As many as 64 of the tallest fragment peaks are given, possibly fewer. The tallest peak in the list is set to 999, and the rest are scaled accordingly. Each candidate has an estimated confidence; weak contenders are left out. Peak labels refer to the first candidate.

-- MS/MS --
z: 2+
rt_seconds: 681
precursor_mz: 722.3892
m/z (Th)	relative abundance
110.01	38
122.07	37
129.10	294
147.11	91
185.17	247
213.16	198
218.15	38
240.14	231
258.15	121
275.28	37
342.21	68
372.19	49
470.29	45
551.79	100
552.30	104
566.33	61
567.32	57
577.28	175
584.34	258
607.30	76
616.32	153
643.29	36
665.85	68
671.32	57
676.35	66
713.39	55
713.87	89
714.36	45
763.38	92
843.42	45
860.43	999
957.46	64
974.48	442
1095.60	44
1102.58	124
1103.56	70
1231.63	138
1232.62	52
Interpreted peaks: y1+ = 147.11; y2+ = 218.15; y6+ = 577.28; y7+ = 676.35; y8+ = 763.38; y9+ = 860.43; y10+ = 974.48; y11+ = 1102.58; y11++ = 551.79; y12+ = 1231.63; y12++ = 616.32; y13++ = 665.85; b2+ = 213.16; b3+ = 342.21; b4+ = 470.29; b5+ = 584.34; b11+ = 1095.60; y1-H2O+ = 129.10; y9-NH3+ = 843.42; y10-NH3+ = 957.46; y12-H2O++ = 607.30; b5-H2O+ = 566.33; b5-NH3+ = 567.32; a2+ = 185.17; precursor-H2O++ = 713.39; precursor-NH3++ = 713.87; int(EK-H2O) = 240.14; int(EK) = 258.15; int(EKN) = 372.19; y11++ M+1 = 552.30
Candidates:
* LVEKNPSVGGNMAK: very strong, 99%
Modifications: none
Molecular formula: C61H106N18O20S
Calculated monoisotopic mass: 1442.7551 Da
Intensity explained: 93%
Bond coverage: 11 of 13
Precursor neutral mass: 1442.764 Da
Residues the ladder does not order: G9-N11

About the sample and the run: Origin (species): Desulfofundulus sp. TPOSR. Sample details: strain: TPOSR (DSM 110707); genome: GCF_011393055.1; material: cells; treatment: methanol (20 mM) as electron donor; time: mid-exponential phase. enzyme=trypsin. For these measurements the instrument was Orbitrap Exploris 480 and fragmentation was done by HCD.